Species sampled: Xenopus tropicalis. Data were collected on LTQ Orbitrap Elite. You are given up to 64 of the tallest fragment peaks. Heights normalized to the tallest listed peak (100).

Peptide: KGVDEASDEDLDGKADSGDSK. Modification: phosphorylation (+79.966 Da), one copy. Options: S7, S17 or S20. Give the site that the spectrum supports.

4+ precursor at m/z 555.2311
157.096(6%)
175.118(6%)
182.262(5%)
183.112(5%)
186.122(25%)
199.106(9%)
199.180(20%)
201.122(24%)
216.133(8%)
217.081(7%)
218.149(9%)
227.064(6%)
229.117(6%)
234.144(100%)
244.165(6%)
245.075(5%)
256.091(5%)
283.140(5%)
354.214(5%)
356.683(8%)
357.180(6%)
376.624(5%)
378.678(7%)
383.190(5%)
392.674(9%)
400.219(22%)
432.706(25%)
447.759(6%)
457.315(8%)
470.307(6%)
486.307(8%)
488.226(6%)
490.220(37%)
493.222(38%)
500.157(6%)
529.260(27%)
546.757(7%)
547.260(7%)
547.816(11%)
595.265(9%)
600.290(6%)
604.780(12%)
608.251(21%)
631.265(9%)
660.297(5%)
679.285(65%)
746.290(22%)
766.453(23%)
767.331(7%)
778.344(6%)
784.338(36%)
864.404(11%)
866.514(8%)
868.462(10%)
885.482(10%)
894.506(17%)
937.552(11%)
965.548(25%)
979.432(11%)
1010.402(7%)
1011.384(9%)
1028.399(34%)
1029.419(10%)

For y10++ at 490.220, y5 at 493.222 and y7 at 679.285, S7 gives a match and placement on S17 gives none. What is seen for y2 at 234.144, y5 at 493.222 and y7 at 679.285 fits S7 and does not fit S20. Answer: S7 (KGVDEAS[Phospho]DEDLDGKADSGDSK).

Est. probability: 99%
Explained peaks: 157.10 is int. GV, 186.12 is b2, 201.12 is int. DL-CO, 216.13 is y2-H2O, 217.08 is int. DE-CO, 227.06 is int. DE-H2O, 229.12 is int. DL, 234.14 is y2, 245.08 is int. DE, 383.19 is b4-NH3, 392.67 is b8-H3PO4++, 400.22 is b4, 432.71 is y9++, 490.22 is y10++, 493.22 is y5, 529.26 is b5, 546.76 is y11++, 547.26 is y11++ isotope, 595.27 is y12-H2O++, 600.29 is b6, 608.25 is y6, 679.29 is y7, 784.34 is b8-H3PO4, 864.40 is y9, 979.43 is y10, 1028.40 is b10-H3PO4, 1029.42 is b10-H3PO4 isotope